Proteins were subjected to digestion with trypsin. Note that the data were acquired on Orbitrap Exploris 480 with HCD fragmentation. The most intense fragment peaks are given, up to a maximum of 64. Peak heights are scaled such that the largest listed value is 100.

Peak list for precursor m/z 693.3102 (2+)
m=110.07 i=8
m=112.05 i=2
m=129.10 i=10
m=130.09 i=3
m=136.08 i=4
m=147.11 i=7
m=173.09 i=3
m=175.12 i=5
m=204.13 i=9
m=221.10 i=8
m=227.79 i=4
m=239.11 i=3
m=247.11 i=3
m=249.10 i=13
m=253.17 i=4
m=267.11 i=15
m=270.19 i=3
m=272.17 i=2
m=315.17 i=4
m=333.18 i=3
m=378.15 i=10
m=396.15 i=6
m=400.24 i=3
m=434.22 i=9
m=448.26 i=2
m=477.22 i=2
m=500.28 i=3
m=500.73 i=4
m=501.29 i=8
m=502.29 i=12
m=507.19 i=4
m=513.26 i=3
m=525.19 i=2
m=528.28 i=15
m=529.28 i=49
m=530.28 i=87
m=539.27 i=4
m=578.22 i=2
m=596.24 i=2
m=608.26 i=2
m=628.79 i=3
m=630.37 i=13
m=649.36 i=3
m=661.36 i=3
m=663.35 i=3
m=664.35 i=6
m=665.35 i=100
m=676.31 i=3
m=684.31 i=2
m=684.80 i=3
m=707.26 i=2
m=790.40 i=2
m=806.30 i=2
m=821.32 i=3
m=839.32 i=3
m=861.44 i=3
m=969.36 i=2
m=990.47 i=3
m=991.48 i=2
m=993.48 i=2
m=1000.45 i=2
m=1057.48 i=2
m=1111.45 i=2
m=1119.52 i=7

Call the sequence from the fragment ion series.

The precursor m/z of 693.3102 at charge 2+ translates to a neutral mass of 1384.606 Da.

y ladder, starting at 19.018 for water plus a proton, read from the C-terminus:
y1 147.11: +128.09 = K
y2 204.13: +57.02 = G
y3 333.18: +129.05 = E
y4 434.22: +101.04 = T
y6 661.36: +227.14 = a gap that fits A + R, or L/I + N, or Q + V (order open)
y7 790.40: +129.04 = E
y8 861.44: +71.04 = A
y9 990.47: +129.03 = E
y10 1119.52: +129.05 = E
From the last y ion up to MH+: 266.09 = a gap that fits E + H (order open)

Start at 1.007 (a proton) and follow the b series from the N-terminus:
b2 267.11: +266.10 = a gap that fits E + H (order open)
b3 396.15: +129.04 = E
b4 525.19: +129.04 = E
b5 596.24: +71.05 = A
b7 839.32: +243.08 = a gap that fits D + Q, or E + N (order open)

The complement of y 661.36 lies 114.06 from b 839.32: N
The complement of y 434.22 lies 113.08 from b 839.32: L/I

Combined: <gap 266.10>EEAENLTEGK. These steps give only the mass of each gap. Each L may be isoleucine.

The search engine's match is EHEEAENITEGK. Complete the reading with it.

266.10 = EH (calculated 266.102)
The whole peptide comes to 1384.611 Da, against 1384.606 measured.

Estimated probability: 0.99
Assignments:
530.28	y5-NH3
267.11	b2
249.10	b2-H2O
378.15	b3-H2O
129.10	y1-H2O
434.22	y4
204.13	y2
110.07	imm H
147.11	y1
1119.52	y10
396.15	b3
315.17	y3-H2O
507.19	b4-H2O
990.47	y9
628.79	y11^2+
861.44	y8
821.32	b7-H2O
130.09	y1-NH3
333.18	y3
661.36	y6
684.80	precursor-NH3^2+
839.32	b7
239.11	a2
707.26	b6-H2O
578.22	b5-H2O
684.31	precursor-H2O^2+
525.19	b4
790.40	y7
596.24	b5